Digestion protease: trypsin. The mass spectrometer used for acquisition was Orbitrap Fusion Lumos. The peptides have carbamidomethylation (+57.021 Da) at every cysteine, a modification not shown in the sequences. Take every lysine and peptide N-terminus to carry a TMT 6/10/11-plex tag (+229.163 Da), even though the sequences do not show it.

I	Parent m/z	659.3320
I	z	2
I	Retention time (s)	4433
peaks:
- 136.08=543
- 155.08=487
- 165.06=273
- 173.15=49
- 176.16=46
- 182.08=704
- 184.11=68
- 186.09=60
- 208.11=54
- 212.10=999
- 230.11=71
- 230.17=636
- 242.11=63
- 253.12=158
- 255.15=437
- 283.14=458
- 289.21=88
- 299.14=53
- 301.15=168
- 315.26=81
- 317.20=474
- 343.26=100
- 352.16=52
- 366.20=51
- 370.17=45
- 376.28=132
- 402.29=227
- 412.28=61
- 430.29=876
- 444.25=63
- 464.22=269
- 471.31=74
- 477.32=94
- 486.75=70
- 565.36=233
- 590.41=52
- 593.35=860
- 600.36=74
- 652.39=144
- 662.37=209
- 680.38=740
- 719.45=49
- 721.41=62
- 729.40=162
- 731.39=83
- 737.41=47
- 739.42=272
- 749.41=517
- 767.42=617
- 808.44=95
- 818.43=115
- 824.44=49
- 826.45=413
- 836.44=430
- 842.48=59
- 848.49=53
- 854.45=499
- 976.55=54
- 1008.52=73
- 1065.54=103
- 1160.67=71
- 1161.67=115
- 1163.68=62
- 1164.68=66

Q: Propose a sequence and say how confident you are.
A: {"SLYSSSPGGAY": "firm"}

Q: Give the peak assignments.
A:
136.08,immonium Y
155.08,int PG
182.08,y1+
186.09,int GGA
212.10,int PGG
230.17,whole tag
242.11,int SPG
253.12,y2+
283.14,int PGGA
289.21,a1+
299.14,int SPGG
317.20,b1+
402.29,a2+
412.28,b2-H2O+
430.29,b2+
464.22,y5+
565.36,a3+
593.35,b3+
652.39,a4+
662.37,b4-H2O+
680.38,b4+
739.42,a5+
749.41,b5-H2O+
767.42,b5+
826.45,a6+
836.44,b6-H2O+
854.45,b6+
1008.52,b8+
1065.54,b9+

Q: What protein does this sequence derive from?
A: Vimentin (Vim, P20152), residues 51 to 61.

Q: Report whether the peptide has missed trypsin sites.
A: No, none.